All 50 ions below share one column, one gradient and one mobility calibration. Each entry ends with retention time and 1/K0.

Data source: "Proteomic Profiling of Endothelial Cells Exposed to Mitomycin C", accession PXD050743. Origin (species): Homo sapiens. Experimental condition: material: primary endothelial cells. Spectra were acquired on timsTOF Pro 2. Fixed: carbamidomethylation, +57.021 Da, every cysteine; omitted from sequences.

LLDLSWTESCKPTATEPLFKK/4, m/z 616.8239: 44.5 min, 1/K0 0.903
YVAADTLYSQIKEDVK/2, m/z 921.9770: 36.9 min, 1/K0 1.199
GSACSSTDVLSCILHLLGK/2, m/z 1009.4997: 62.7 min, 1/K0 1.303
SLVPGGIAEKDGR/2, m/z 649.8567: 17.3 min, 1/K0 0.992
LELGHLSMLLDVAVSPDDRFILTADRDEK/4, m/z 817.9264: 59.7 min, 1/K0 1.048
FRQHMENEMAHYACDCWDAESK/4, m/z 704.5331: 22.8 min, 1/K0 0.942
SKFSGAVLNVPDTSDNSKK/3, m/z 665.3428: 19.0 min, 1/K0 0.907
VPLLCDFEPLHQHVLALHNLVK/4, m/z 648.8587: 52.9 min, 1/K0 0.917
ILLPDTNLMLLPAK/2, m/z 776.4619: 58.2 min, 1/K0 1.090
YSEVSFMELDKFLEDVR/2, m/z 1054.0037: 60.4 min, 1/K0 1.264
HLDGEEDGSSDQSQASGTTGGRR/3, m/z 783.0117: 6.4 min, 1/K0 0.970
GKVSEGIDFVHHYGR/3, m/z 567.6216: 17.2 min, 1/K0 0.858
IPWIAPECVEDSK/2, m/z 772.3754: 39.2 min, 1/K0 1.040
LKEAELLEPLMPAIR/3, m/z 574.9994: 51.1 min, 1/K0 0.890
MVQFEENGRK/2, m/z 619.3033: 10.3 min, 1/K0 0.932
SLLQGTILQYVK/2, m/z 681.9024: 52.8 min, 1/K0 1.018
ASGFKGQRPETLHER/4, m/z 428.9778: 7.6 min, 1/K0 0.771
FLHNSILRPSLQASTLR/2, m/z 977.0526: 30.2 min, 1/K0 1.225
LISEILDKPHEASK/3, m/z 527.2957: 19.9 min, 1/K0 0.843
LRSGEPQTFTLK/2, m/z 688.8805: 17.6 min, 1/K0 0.995
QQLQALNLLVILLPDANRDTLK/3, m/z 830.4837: 62.9 min, 1/K0 1.087
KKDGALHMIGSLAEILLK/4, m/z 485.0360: 56.7 min, 1/K0 0.804
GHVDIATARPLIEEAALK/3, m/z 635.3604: 33.2 min, 1/K0 0.929
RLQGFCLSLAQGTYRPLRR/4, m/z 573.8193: 32.2 min, 1/K0 0.856
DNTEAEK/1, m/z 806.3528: 8.9 min, 1/K0 1.114
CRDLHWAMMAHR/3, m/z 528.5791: 16.1 min, 1/K0 0.824
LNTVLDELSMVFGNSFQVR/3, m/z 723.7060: 63.9 min, 1/K0 0.983
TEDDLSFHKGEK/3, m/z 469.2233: 8.7 min, 1/K0 0.757
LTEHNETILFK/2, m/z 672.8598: 21.7 min, 1/K0 1.006
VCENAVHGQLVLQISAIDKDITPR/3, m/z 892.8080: 46.3 min, 1/K0 1.158
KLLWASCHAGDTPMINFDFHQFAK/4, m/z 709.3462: 49.9 min, 1/K0 0.989
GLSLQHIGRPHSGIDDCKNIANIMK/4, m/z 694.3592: 28.8 min, 1/K0 0.983
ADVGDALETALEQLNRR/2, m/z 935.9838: 55.6 min, 1/K0 1.217
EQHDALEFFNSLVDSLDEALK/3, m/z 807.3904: 64.1 min, 1/K0 0.969
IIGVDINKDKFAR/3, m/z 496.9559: 22.4 min, 1/K0 0.841
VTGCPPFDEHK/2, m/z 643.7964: 11.3 min, 1/K0 0.928
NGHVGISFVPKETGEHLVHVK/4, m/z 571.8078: 23.3 min, 1/K0 0.875
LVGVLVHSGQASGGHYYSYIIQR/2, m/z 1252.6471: 34.3 min, 1/K0 1.363
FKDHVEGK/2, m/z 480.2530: 5.7 min, 1/K0 0.832
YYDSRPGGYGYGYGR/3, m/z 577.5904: 14.3 min, 1/K0 0.842
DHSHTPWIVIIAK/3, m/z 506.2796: 37.9 min, 1/K0 0.802
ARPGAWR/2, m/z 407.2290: 7.3 min, 1/K0 0.774
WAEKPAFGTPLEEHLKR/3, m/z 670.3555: 24.9 min, 1/K0 0.976
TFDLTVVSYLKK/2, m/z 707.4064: 44.6 min, 1/K0 1.042
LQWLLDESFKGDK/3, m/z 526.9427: 42.4 min, 1/K0 0.856
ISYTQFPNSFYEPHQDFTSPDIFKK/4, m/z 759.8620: 48.3 min, 1/K0 0.947
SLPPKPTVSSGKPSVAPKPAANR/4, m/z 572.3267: 12.1 min, 1/K0 0.941
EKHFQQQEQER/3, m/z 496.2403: 5.6 min, 1/K0 0.808
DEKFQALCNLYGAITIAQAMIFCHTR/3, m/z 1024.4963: 63.9 min, 1/K0 1.218
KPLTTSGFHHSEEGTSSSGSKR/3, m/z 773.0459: 6.7 min, 1/K0 1.002